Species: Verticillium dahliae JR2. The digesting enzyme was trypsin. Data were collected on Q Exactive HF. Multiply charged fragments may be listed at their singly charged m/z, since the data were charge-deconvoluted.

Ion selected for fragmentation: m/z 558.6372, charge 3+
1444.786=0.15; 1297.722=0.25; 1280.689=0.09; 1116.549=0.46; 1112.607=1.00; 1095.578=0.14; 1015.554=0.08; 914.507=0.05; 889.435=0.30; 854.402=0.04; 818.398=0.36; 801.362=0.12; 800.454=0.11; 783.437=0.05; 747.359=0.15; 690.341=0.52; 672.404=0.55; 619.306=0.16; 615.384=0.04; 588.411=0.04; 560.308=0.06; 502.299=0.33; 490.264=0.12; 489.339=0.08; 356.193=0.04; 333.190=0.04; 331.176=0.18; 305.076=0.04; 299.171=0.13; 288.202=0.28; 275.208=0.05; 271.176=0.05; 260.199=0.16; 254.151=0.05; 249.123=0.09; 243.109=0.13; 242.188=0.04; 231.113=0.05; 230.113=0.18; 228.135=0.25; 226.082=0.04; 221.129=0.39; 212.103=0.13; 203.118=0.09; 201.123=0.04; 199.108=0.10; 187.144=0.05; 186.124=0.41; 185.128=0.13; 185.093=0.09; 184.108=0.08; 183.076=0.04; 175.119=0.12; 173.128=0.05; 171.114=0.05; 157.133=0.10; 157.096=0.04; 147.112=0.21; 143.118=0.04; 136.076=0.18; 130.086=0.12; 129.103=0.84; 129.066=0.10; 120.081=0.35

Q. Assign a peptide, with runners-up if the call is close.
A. GATFGKPTNQGINQLK
Match probability: 99%

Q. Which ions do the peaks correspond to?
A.
  120.081 imm F
  129.066 b2
  129.103 y1-H2O
  130.086 y1-NH3
  147.112 y1
  212.103 b3-H2O
  230.113 b3
  242.188 y2-H2O
  260.199 y2
  299.171 int(QGI)
  333.190 int(FGK)
  356.193 int(INQ)
  502.299 y4
  615.384 y5
  672.404 y6
  783.437 y7-NH3
  914.507 y8
  1015.554 y9
  1095.578 y10-NH3
  1112.607 y10
  1280.689 y12-NH3
  1297.722 y12
  1444.786 y13

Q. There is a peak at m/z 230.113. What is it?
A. Ion: b3. m/z: 230.113. Corresponds to the first 3 residues (GAT), charge 1+.

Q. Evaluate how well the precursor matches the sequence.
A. theoretical_mz=558.6372; error=+0.1 ppm.

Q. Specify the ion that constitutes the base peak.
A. m/z 1112.607 corresponds to y10, i.e. the last 10 residues (PTNQGINQLK), charge 1+.

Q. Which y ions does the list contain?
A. y1, y2, y4, y5, y6, y8, y9, y10, y12 and y13.